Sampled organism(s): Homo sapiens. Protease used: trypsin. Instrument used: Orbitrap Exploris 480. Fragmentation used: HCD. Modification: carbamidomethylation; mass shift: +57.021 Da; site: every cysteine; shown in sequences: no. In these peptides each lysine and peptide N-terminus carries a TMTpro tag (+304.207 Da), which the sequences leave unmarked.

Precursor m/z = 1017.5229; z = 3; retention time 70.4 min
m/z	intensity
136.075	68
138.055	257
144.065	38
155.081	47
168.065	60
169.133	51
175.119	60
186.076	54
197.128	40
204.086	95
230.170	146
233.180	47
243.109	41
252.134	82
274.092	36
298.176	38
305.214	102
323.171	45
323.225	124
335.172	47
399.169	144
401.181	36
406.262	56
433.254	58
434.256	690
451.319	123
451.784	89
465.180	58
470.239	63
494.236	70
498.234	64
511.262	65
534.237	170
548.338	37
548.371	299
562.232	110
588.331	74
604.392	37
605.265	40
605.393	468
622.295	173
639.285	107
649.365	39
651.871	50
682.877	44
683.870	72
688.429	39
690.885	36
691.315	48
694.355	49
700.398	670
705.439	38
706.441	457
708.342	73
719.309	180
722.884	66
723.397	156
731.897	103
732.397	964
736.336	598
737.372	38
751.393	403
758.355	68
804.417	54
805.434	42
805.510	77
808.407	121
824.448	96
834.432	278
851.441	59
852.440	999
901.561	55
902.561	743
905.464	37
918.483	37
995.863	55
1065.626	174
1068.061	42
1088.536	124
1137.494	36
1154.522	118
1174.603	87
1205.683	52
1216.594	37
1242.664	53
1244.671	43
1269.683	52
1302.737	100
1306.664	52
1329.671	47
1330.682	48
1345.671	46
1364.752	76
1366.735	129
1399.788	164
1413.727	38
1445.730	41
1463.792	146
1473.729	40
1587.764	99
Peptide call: EPGYTPPGAGNQNPPGM[Oxidation]YPVTGPK
Chance of being right: 99%
Chemical formula: C124[13C]14H210N30[15N]4O41S | Monoisotopic mass: 3049.5465 Da | Intensity explained: 67% | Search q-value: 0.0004 | From protein: Lipoma-preferred partner (LPP, Q93052) | Species: Homo sapiens | Order not fixed by the main ion series: P2-G3, P6-A9, G10-N11, G16-M17
Explained peaks: b5 (852.440), y11^2 (732.397), y6 (902.561), b1 (434.256), y11-CH4SO^2 (700.398), y3 (605.393), y4 (706.441), b4 (751.393), y2 (548.371), b5-H2O (834.432), y7 (1065.626), y11-CH4SO (1399.788), y11-H2O^2 (723.397), y11 (1463.792), internal PPGM[Oxidation] (399.169), y10 (1366.735), y1 (451.319), internal PPGM[Oxidation]Y (562.232), cleaved tag (305.214), y10-CH4SO (1302.737), b13 (1587.764), a5 (824.448), y6^2 (451.784), b9 (1174.603), internal PPG (252.134), y5 (805.510), b3 (588.331), y10^2 (683.870), internal PPGAGN (494.236), immonium Y (136.075), internal PGM[Oxidation]Y (465.180), a1 (406.262), y9-CH4SO (1205.683), y9 (1269.683), internal PV-CO (169.133), y10-CH4SO^2 (651.871), internal PG (155.081), b11 (1345.671), internal PPGA (323.171), a12 (1445.730), internal NQ (243.109), b12 (1473.729), internal PV (197.128), y4-H2O (688.429), internal PVT (298.176)